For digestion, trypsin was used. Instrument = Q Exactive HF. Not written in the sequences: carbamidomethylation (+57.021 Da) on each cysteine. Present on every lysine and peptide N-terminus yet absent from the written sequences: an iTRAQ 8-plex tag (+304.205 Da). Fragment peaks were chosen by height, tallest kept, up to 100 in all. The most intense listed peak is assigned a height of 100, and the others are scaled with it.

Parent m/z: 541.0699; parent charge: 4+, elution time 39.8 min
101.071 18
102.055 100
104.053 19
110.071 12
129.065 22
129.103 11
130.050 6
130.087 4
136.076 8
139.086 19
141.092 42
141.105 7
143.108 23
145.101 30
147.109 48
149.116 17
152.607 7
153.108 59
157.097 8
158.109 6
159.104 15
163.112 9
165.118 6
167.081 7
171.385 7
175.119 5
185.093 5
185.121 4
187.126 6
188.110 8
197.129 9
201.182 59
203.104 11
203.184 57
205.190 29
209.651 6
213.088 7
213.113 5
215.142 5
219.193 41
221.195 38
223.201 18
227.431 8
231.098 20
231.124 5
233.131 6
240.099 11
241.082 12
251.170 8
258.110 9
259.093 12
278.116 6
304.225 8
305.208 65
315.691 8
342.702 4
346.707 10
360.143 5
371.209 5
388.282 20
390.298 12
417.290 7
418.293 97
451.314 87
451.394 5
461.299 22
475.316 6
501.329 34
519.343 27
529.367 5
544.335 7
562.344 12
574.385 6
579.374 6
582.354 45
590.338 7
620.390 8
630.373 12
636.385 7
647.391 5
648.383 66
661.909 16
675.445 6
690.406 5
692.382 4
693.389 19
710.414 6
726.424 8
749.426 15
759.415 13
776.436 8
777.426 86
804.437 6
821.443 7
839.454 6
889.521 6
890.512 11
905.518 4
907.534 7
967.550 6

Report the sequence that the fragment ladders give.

The precursor m/z of 541.0699 at charge 4+ translates to a neutral mass of 2160.250 Da.

y series (read from the C-terminus; start 19.018, water plus a proton):
y1 451.314: +432.296 = K(+304.21)
y2 582.354: +131.040 = M
y3 710.414: +128.060 = Q
y4 839.454: +129.040 = E
MH+ minus the last y ion: 1321.80 = an unassigned stretch

b series from the N-terminal end, starting value H+ (1.007):
b1 418.293: +417.286 = L/I with the terminal +304.21
b2 519.343: +101.050 = T
b3 648.383: +129.040 = E
b4 777.426: +129.043 = E
b5 890.512: +113.086 = L/I

b 890.512 plus y 839.454 differs from the neutral mass plus two protons by 432.30 = K(+304.21)

The matched peptide is LTEELKEQMK, calculated mass 2160.259 Da. These steps cannot tell L from I.

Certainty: 99%
Annotated peaks: 101.071 [imm Q], 102.055 [imm E], 104.053 [imm M], 390.298 [a1], 418.293 [b1], 451.314 [y1], 501.329 [b2-H2O], 519.343 [b2], 582.354 [y2], 620.390 [a3], 630.373 [b3-H2O], 636.385 [y5(2+)], 648.383 [b3], 661.909 [b6(2+)], 690.406 [internal KEQ], 693.389 [y3-NH3], 710.414 [y3], 726.424 [b7(2+)], 749.426 [a4], 759.415 [b4-H2O], 777.426 [b4], 821.443 [y4-H2O], 839.454 [y4], 890.512 [b5]